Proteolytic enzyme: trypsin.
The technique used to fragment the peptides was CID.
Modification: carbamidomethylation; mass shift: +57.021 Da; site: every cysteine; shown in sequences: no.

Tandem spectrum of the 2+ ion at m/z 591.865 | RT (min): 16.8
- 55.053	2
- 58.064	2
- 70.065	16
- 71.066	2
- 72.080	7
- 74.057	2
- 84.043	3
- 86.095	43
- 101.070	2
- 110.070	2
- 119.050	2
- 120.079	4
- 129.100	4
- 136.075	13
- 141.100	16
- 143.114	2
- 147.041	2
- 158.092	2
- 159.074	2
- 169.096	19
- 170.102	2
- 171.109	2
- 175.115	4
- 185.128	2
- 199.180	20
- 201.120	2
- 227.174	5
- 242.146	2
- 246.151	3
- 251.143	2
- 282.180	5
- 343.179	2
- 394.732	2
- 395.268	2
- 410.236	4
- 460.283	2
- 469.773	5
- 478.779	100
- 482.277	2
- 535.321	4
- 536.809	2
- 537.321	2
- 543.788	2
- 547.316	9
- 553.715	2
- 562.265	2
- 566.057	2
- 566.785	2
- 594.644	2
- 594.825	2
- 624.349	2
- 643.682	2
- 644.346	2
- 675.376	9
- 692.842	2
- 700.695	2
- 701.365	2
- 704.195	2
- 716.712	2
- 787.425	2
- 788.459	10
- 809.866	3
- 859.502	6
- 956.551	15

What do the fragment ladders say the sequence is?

The 2+ precursor ion, m/z 591.865, has neutral mass 1181.715 Da.

Series: y; read from: C-terminus; start: water plus a proton (19.018):
y 460.283: +441.265 = a gap (residues unknown)
y 547.316: +87.033 = S
y 675.376: +128.060 = Q
y 788.459: +113.083 = L/I
y 859.502: +71.043 = A
y 956.551: +97.049 = P
Difference between MH+ and the last y ion: 226.17 = possibly L/I + L/I

b ions read from the N-terminal end; the starting point is a proton (1.007):
b2 227.174: +226.167 = possibly L/I + L/I
b4 395.268: +168.094 = perhaps A + P (order unknown)

Partial sequence: <226.167>PALQS<441.265>. I and L are not distinguished.

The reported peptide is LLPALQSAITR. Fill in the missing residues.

226.167 Da is LL, whose residues add up to 226.168.
441.265 Da is AITR, whose residues add up to 441.270.
Whole peptide: calculated 1181.713 Da, measured 1181.715.

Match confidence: firm
Peak identities:
70.065 immonium P
84.043 immonium Q-NH3
86.095 immonium L/I
101.070 immonium Q
141.100 int PA-CO
158.092 y1-NH3
159.074 int SA
169.096 int PA
185.128 int AL
199.180 a2
227.174 b2
282.180 int LPA
394.732 y7++
395.268 b4
410.236 int PALQ
460.283 y4
469.773 y9-H2O++
478.779 y9++
535.321 y10++
547.316 y5
675.376 y6
788.459 y7
859.502 y8
956.551 y9